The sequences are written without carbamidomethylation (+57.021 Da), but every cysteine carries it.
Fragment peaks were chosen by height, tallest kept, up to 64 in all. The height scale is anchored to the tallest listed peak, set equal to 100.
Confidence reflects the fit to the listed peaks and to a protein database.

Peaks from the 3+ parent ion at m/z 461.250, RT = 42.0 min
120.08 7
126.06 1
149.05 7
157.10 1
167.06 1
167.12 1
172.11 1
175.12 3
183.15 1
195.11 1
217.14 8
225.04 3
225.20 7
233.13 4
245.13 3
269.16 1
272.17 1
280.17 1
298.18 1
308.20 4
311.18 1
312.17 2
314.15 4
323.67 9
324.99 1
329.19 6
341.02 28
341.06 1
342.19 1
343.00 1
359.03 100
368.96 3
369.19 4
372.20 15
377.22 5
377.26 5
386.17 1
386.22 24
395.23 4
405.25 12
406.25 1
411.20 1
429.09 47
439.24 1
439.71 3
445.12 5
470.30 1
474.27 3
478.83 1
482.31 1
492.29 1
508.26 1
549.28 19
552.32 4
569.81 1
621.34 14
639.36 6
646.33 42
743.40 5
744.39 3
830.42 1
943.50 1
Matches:
- FPPPLSPPYGPGR (confidence 99%)
Chemical formula: C67H96N16O16; Calculated mass: 1380.7190 Da; Share of listed intensity explained: 43%; Protein match: Submaxillary gland androgen-regulated protein 3A (SMR3A, Q99954); Position in protein: 63-75; Protein's organism: Homo sapiens; Observed mass: 1380.728 Da
Fragment assignments:
120.08  immonium F
175.12  y1+
217.14  a2+
245.13  b2+
280.17  internal PLS-H2O
298.18  internal PLS
308.20  internal PPL
312.17  y3-NH3+
323.67  y6++
329.19  y3+
342.19  b3+
369.19  y4-NH3+
372.20  y7++
386.22  y4+
395.23  internal PPLS
405.25  internal PPPL
439.24  b4+
549.28  y5+
552.32  b5+
621.34  b6-H2O+
639.36  b6+
646.33  y6+
830.42  y8+
943.50  y9+

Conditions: The biological material was derived from Homo sapiens. Protease: trypsin. For these spectra the fragmentation method was HCD.